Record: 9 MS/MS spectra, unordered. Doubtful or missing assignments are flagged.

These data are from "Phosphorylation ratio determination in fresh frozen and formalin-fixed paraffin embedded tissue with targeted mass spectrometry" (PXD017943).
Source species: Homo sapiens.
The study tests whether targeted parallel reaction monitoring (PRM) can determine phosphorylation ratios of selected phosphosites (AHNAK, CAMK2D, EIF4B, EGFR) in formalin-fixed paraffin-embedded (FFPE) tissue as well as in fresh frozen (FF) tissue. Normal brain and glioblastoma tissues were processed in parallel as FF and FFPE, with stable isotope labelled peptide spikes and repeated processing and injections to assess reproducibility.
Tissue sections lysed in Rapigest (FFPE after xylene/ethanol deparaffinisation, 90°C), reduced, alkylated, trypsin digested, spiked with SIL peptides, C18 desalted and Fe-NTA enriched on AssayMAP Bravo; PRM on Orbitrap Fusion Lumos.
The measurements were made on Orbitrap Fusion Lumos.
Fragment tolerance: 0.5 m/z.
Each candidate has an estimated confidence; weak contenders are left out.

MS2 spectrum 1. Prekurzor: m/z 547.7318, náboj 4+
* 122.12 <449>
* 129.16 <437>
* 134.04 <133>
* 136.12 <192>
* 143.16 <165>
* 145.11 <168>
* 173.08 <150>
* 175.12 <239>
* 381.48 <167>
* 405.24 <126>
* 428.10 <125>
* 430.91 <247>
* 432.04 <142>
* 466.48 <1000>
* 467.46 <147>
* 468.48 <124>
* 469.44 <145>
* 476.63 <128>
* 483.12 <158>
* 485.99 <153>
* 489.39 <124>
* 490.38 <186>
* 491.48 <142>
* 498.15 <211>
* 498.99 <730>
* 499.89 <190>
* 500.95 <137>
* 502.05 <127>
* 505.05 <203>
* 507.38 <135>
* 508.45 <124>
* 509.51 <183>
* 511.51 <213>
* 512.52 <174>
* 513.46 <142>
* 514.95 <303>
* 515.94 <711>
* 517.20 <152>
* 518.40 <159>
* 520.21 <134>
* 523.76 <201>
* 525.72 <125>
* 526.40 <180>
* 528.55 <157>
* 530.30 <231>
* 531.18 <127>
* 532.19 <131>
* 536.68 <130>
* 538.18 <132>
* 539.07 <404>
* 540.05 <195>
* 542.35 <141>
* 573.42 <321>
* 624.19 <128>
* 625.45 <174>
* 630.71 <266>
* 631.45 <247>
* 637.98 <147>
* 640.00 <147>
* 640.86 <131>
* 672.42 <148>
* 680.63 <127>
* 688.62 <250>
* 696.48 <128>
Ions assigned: 175.12: y1 +R | 466.48: y8^2 | 515.94: y9^2 +V | 573.42: y10^2 +D | 630.71: y11^2 +D | 688.62: y12^2 +D | 173.08: b2 +TA | 145.11: a2
Best match: TAKDS(+79.97)DDDDDVAVTVDRDR - high
Mass error: +0.7 ppm
From protein: Syntaxin-1A (STX1A, Q16623)
Residues whose order the peaks leave open: T1-A2, K3-D7, A12-D18

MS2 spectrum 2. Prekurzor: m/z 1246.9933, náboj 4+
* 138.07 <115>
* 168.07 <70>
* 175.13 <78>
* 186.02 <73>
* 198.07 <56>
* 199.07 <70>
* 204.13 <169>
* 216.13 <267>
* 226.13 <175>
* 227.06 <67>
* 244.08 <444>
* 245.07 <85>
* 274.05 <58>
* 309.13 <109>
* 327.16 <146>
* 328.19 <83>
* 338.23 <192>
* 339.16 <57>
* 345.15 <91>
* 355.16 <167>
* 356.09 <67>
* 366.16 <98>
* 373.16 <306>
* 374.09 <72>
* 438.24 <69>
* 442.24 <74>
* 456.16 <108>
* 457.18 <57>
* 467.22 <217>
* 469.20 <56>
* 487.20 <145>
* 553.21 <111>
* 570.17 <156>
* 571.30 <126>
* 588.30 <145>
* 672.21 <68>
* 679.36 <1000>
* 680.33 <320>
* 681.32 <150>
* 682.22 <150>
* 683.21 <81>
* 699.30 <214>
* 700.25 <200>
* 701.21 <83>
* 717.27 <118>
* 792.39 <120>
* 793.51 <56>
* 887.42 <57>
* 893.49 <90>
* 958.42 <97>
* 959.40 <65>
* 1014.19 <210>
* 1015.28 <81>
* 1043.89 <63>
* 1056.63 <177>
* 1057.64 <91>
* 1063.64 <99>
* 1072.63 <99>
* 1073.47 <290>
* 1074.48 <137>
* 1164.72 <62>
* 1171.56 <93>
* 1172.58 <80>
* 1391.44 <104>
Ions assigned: no ion series assigned
Best match: no peptide assigned

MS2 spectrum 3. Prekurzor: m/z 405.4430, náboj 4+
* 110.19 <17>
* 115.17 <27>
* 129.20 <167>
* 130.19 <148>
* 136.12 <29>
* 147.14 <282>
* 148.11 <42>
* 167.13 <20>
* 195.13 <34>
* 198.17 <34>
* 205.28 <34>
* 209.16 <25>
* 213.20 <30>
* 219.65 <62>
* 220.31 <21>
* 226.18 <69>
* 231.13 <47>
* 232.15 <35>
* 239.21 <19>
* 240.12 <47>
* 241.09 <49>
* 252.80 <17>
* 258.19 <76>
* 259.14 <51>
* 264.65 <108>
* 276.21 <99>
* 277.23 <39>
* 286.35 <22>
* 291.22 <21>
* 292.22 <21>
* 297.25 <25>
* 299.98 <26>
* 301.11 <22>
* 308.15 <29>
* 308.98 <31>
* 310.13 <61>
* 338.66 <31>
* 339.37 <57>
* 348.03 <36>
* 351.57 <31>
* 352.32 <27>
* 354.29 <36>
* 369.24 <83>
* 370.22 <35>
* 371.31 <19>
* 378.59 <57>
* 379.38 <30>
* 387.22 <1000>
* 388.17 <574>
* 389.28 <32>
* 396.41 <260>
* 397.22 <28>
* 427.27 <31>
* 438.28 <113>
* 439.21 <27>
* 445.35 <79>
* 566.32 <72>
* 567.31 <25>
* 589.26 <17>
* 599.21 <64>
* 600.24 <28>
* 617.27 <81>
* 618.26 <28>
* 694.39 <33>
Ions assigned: 369.24: y3 +HGR | 310.13: b3 +TAH | 617.27: b6 +YGS | 438.28: y4-H3PO4 | 566.32: y5-H3PO4 | 396.41: y7-H3PO4^2 | 264.65: y7-H3PO4^3 | 136.12: Imm-Y | 439.21: y4-H3PO4 isotope | 567.31: y5-H3PO4 isotope | 618.26: b6 isotope
Best match: TAHYGSLPQKS(+79.97)HGR - fairly high
Mass error: +1.0 ppm
From protein: Myelin basic protein (MBP, P02686)
Residues whose order the peaks leave open: T1-H3, Y4-S6, L7-S11, H12-R14

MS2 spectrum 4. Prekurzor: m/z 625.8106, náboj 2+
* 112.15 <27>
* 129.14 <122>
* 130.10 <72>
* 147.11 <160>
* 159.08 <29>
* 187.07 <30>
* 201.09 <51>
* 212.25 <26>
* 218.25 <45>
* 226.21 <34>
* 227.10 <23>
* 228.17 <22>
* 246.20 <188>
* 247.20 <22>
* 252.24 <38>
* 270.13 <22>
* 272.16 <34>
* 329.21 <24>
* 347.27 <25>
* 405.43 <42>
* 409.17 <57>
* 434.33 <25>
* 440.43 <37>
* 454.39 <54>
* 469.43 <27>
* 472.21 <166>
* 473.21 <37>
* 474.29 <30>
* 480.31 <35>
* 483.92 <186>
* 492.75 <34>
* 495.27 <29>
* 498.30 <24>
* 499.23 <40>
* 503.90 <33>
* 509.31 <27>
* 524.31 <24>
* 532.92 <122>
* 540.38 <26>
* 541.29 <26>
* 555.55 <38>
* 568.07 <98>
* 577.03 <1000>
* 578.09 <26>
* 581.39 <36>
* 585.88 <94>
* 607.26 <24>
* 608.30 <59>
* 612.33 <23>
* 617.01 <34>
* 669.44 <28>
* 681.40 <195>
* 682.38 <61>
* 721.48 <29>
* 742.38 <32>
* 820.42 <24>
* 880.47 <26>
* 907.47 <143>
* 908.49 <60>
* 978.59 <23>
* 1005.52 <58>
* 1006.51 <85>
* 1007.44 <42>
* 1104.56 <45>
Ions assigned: 147.11: y1 +K | 246.20: y2 +V | 472.21: y4 +PE | 532.92: y9^2 | 187.07: b2 +AD | 499.23: b5 +VGR | 612.33: b6 +L | 1005.52: b9 +S(+79.97)PE | 1104.56: b10 +V | 129.14: y1-H2O | 541.29: y5-H3PO4 | 483.92: y9-H3PO4^2 | 681.40: b7-H3PO4 | 907.47: b9-H3PO4 | 1006.51: b10-H3PO4 | 159.08: a2 | 577.03: prec-H3PO4^2 | 473.21: y4 isotope | 682.38: b7-H3PO4 isotope | 1007.44: b10-H3PO4 isotope
Best match: ADVGRLS(+79.97)PEVK - fairly high
Mass error: -0.1 ppm
Residues whose order the peaks leave open: A1-D2, V3-R5, P8-E9

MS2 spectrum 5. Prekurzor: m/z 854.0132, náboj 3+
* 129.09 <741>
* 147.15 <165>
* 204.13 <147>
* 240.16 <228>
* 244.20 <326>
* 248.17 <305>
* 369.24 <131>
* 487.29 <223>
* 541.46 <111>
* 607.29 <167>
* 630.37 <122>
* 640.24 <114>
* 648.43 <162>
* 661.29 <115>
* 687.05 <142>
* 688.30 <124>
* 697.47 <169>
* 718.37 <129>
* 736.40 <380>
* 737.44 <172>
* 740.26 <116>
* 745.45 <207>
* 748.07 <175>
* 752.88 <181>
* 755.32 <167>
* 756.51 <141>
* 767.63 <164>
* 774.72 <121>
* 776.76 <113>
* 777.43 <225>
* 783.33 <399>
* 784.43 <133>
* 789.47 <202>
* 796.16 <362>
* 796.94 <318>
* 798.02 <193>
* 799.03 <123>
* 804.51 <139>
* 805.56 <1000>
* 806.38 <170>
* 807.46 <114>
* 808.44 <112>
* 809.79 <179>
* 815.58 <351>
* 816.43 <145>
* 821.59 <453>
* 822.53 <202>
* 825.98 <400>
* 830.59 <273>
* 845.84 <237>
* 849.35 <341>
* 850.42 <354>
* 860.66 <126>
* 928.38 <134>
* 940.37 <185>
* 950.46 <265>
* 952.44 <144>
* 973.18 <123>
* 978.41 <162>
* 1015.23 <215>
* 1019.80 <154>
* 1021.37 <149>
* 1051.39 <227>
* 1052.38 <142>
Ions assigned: no ion series assigned
Best match: unassigned

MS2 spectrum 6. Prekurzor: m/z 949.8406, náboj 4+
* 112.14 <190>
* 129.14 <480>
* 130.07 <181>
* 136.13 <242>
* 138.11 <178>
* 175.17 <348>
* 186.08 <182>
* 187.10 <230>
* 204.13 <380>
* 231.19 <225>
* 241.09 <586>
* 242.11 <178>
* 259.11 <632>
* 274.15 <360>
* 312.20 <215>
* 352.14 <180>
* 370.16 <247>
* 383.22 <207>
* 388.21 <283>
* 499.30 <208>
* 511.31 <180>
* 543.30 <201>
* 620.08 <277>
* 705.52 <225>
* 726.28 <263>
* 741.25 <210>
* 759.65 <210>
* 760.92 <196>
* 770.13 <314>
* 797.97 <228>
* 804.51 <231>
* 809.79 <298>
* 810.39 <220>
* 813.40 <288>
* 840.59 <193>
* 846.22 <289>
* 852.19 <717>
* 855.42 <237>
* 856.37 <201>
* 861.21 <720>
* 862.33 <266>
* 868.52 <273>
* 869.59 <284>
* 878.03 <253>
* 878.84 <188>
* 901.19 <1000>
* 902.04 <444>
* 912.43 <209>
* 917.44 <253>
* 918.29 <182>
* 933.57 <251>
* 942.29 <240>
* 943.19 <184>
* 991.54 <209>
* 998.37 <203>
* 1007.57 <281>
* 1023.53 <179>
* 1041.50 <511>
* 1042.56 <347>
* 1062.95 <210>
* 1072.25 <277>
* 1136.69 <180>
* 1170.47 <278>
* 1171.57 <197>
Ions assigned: 175.17: y1 +R | 312.20: y2 +H | 383.22: y3 +A | 511.31: y4 +Q | 705.52: y6 +GH | 868.52: y7 +Y | 499.30: y8^2 +E | 797.97: y13^2 | 991.54: y16^2 +EEE | 726.28: b7 | 855.42: b8 +E | 912.43: b9 +G | 1041.50: b10 +E | 1170.47: b11 +E | 620.08: y11-H3PO4^2 | 813.40: y14-H3PO4^2 | 878.03: y15-H3PO4^2 | 136.13: Imm-Y | 1042.56: b10 isotope | 1171.57: b11 isotope
Best match: GHDGEDDEGEEEEEEEEEEEEAS(+79.97)TEYGHQAHR - medium; or GHDGEDDEGEEEEEEEEEEEEAST(+79.97)EYGHQAHR - very low
The fragments leave the site open.
From protein: Sarcoplasmic reticulum histidine-rich calcium-binding protein (HRC, P23327)

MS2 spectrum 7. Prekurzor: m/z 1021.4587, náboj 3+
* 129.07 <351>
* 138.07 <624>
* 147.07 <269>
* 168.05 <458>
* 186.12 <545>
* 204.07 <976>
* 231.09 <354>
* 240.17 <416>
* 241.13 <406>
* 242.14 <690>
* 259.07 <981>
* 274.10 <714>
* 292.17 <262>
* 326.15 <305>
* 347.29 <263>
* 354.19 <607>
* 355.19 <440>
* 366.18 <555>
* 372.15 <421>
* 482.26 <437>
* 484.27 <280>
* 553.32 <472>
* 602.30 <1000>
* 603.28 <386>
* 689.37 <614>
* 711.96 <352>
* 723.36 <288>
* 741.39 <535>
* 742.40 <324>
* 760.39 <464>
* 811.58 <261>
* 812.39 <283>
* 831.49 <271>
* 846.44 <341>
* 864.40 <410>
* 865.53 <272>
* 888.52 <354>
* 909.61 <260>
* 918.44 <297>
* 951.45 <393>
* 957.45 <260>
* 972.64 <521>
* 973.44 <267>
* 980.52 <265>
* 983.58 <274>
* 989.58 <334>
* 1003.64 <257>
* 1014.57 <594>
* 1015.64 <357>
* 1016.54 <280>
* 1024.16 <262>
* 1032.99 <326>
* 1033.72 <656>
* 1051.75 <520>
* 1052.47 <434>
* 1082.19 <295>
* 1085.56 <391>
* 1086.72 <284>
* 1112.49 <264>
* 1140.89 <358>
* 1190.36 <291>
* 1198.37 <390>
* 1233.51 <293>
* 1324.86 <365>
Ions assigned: no ion series assigned
Best match: not identified

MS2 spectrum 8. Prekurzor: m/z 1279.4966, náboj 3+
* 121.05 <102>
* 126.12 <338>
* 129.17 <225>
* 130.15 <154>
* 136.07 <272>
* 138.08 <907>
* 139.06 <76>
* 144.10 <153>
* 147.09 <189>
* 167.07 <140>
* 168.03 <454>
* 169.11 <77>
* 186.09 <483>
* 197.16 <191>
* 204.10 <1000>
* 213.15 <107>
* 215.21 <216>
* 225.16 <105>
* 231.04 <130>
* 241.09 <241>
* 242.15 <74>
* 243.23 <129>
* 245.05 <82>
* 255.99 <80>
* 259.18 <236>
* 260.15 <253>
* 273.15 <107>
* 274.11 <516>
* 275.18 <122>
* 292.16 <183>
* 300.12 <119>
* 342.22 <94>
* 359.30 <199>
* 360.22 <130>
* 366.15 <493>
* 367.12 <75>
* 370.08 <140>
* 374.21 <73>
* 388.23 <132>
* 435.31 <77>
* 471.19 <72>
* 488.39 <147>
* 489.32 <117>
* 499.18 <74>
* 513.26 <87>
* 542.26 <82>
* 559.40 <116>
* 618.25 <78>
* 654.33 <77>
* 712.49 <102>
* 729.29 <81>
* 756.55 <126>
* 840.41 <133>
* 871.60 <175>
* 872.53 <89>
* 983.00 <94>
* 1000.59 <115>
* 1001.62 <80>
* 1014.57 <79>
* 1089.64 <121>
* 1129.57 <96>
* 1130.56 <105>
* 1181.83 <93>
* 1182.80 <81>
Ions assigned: no ion series assigned
Best match: unassigned

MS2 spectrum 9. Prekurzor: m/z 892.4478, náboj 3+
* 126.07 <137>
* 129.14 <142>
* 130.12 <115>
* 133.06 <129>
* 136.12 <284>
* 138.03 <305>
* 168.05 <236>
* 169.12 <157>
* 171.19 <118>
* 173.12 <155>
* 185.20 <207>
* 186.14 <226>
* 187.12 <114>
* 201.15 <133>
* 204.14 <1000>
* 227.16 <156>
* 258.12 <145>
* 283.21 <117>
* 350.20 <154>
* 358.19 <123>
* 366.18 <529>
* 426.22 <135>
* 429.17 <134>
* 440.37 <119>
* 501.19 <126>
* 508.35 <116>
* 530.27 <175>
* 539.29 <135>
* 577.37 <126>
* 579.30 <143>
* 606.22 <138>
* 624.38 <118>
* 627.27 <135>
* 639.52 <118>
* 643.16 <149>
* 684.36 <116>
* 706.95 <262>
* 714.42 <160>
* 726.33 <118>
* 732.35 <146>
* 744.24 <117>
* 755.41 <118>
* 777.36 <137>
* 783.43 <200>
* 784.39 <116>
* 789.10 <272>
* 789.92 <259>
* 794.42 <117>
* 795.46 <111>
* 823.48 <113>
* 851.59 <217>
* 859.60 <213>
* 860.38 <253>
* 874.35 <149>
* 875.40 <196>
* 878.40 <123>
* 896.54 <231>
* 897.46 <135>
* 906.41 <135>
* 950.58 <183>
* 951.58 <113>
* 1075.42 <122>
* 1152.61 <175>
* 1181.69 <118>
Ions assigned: 138.03: y2^2 +QK | 350.20: b3 +VIH | 579.30: b5 +DN | 726.33: b6 +F | 783.43: b7 +G | 896.54: b8 +I | 1181.69: b11 +VEG | 1075.42: b20^2 | 358.19: y3-H3PO4 | 530.27: y5-H3PO4 | 714.42: y7-H3PO4 | 794.42: y7-H2O | 851.59: y8-H3PO4 | 950.58: y9-H3PO4 | 878.40: b8-H2O | 185.20: a2 | 784.39: b7 isotope | 897.46: b8 isotope | 951.58: y9-H3PO4 isotope
Best match: VIHDNFGIVEGLMTTVHAITAT(+79.97)QK - fairly high; or VIHDNFGIVEGLMTTVHAIT(+79.97)ATQK - very low
The fragments leave the site open.
Mass error: +1.0 ppm
From protein: Glyceraldehyde-3-phosphate dehydrogenase (GAPDH, P04406)
Residues whose order the peaks leave open: V1-H3, D4-N5, V9-G11, L12-T20, A21-T22, Q23-K24